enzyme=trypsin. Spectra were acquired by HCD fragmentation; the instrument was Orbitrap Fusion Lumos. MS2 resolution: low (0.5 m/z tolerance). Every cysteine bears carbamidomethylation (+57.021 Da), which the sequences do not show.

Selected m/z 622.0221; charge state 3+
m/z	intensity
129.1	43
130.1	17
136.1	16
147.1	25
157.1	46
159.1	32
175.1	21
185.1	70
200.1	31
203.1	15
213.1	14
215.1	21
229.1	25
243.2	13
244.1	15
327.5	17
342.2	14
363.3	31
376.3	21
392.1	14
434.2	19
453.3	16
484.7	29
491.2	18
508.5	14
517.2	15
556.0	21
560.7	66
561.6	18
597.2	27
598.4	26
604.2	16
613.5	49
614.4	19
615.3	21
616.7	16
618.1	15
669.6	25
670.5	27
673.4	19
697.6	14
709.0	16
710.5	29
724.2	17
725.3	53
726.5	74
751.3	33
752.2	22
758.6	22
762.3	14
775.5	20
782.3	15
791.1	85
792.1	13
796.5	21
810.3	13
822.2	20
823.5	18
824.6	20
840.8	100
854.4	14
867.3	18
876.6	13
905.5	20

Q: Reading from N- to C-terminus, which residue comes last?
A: Lysine (K).

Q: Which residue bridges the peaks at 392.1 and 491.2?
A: Delta = 99.1; match: valine (V) (residue mass 99.1).

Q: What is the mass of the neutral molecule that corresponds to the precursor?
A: From (m/z − 1.00728) × 3 we get 1863.044 Da.

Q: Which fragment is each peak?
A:
147.1	y1
392.1	y4
491.2	y5
725.3	y7
363.3	y7++
796.5	y8
556.0	y11++
613.5	y12++
726.5	y14++
791.1	y15++
840.8	y16++
560.7	y16+++
185.1	b2
129.1	y1-H2O
157.1	a2

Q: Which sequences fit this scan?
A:
- ALVELIDKSVAPHVSASK: 99%

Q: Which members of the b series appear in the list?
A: b2.

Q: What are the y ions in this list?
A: y1, y4, y5, y7, y8, y11, y12, y14, y15 and y16.